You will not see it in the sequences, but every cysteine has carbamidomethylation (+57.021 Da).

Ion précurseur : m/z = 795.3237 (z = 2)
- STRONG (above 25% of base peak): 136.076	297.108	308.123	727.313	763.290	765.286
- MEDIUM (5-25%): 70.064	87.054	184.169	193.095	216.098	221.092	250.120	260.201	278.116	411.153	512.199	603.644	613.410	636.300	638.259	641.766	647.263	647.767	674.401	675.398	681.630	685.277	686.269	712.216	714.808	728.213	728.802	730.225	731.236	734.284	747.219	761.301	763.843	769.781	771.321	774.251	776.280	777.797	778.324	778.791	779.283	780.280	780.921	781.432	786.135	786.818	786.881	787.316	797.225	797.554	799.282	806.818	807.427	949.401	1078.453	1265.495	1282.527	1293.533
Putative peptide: GYSPDKDWETNYD (0.99)
Mods: none | Molecular formula: C70H92N16O27 | Calculated mass: 1588.6318 Da | Mass error: +0.7 ppm | Matched intensity: 34% | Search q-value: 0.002 | Order not shown by the fragments: G1-Y2, P4-W8
Peaks accounted for: 297.108 is y2, 136.076 is imm(Y), 308.123 is b3, 1293.533 is b11, 728.802 is b12^2, 685.277 is y11^2, 512.199 is y4, 641.766 is y10^2, 1078.453 is b9, 221.092 is b2, 411.153 is y3, 787.316 is parent-NH3^2 M+1, 193.095 is a2, 647.767 is b11^2 M+1, 87.054 is imm(N), 949.401 is b8, 70.064 is imm(P), 786.818 is parent-NH3^2, 1282.527 is y10, 647.263 is b11^2, 638.259 is b11-H2O^2, 1265.495 is y10-NH3

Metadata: Digest: trypsin. Acquired with CID fragmentation.